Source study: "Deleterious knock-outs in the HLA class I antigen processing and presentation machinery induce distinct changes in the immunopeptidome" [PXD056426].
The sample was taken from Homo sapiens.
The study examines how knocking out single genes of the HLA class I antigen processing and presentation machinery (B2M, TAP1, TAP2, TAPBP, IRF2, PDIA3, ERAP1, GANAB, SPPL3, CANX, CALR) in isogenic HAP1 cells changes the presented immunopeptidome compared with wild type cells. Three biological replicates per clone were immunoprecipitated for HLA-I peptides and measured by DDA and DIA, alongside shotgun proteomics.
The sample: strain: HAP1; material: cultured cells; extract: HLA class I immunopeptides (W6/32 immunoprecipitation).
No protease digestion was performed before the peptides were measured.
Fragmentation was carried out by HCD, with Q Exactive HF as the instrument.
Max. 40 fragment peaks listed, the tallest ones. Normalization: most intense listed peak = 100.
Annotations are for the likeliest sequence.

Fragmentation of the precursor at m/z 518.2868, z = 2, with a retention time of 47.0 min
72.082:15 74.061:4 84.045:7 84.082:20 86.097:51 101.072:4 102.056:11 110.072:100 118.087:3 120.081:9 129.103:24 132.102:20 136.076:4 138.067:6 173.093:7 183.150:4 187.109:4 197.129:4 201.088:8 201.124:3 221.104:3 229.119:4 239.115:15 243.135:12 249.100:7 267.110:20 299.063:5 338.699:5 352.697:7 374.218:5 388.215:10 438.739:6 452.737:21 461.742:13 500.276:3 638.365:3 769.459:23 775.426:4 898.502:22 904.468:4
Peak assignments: 132.102 y1, 769.459 y7, 898.502 y8, 267.110 b2, 352.697 b6^2, 775.426 b7, 388.215 b7^2, 904.468 b8, 452.737 b8^2, 243.135 y2-18, 249.100 b2-18, 239.115 a2, 173.093 internal EA-28, 201.088 internal EA, 84.045 imm(E-18), 86.097 imm(L/I), 102.056 imm(E), 110.072 imm(H)
Peptide call: HEARPLAEL - secure, 99%
Error: +7.9 ppm | Matched intensity: 69% | Bond coverage: 5 of 8 | From protein: Protein PML (PML, P29590) | Position in protein: 161-169